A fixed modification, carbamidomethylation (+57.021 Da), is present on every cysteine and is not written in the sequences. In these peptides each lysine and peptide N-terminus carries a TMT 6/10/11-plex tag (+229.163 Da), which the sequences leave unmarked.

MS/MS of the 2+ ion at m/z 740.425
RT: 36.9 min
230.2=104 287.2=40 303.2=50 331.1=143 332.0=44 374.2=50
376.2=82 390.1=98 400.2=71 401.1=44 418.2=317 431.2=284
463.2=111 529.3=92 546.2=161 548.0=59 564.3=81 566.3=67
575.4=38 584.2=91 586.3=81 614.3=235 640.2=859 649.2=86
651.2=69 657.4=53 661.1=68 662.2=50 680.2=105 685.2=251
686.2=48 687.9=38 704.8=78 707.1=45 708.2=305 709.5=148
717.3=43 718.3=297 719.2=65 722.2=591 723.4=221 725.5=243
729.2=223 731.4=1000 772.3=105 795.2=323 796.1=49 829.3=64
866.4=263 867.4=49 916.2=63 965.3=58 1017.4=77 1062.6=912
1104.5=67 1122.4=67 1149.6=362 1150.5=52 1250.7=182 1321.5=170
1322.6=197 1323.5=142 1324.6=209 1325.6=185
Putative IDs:
1. TSPVASGSTSK [99%]
Modifications: only the fixed ones
Formula: C57[13C]8H112N14[15N]2O22
Theoretical neutral mass: 1478.8346 Da
Explained intensity: 52%
Protein's organism: Mus musculus
Residues whose order the peaks leave open: none
Peaks accounted for:
mz,ion
303.2,a1
331.1,b1
376.2,y1
390.1,a2
400.2,b2-H2O
418.2,b2
463.2,y2
546.2,y3-H2O
564.3,y3
566.3,y10-H2O++
575.4,y10++
586.3,a4
614.3,b4
651.2,y4
657.4,a5
685.2,b5
686.2,b5 iso1
708.2,y5
731.4,precursor-H2O++
772.3,b6
795.2,y6
796.1,y6 iso1
829.3,b7
866.4,y7
867.4,y7 iso1
965.3,y8
1017.4,b9
1062.6,y9
1104.5,b10
1149.6,y10
1150.5,y10 iso1

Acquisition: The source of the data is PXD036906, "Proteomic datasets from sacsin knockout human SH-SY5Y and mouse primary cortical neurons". Sample origin: Mus musculus. The enzyme used for digestion was trypsin. The fragmentation method was CID. MS2 resolution: low (0.5 m/z tolerance).